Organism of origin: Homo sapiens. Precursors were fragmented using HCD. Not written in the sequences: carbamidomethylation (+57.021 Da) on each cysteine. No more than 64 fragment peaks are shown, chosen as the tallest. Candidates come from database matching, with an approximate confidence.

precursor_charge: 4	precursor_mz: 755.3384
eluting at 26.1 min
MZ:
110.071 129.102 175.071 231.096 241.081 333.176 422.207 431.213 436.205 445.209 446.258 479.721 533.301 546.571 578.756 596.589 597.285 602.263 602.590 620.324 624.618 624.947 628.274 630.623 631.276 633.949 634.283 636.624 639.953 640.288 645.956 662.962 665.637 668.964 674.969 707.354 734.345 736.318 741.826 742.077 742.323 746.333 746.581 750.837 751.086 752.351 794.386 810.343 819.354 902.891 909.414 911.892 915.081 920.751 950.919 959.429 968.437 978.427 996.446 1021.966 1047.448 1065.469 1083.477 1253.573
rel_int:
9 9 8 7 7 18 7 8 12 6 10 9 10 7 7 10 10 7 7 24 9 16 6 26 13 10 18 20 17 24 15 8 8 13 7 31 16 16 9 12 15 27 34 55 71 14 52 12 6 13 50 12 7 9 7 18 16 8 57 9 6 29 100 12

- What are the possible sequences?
  EEDKIHHSSESKDDQGLSSDSSSSLGEK (confidence 0.99)

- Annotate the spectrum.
  1083.477 is y11+, 751.086 is precursor-NH3++++, 996.446 is y10+, 750.837 is precursor-H2O++++, 794.386 is y8+, 909.414 is y9+, 707.354 is y7+, 1065.469 is y21++, 620.324 is y6+, 640.288 is b11++, 959.429 is b8-NH3+, 333.176 is y3+, 734.345 is b6-H2O+, 968.437 is b17++, 645.956 is b17+++, 742.323 is b20+++, 752.351 is b6+, 902.891 is b16-H2O++, 631.276 is b11-H2O++, 911.892 is b16++, 436.205 is b7-H2O++, 810.343 is b14-H2O++, 1253.573 is y13+, 446.258 is y4+, 597.285 is b5-H2O+, 920.751 is y26+++, 110.071 is imm. H, 129.102 is y1-H2O+, 479.721 is b8-H2O++, 978.427 is y19++, 175.071 is internal-SS, 674.969 is b18+++, 231.096 is a2+, 546.571 is b14+++, 241.081 is b2-H2O+, 819.354 is b14++, 445.209 is b7++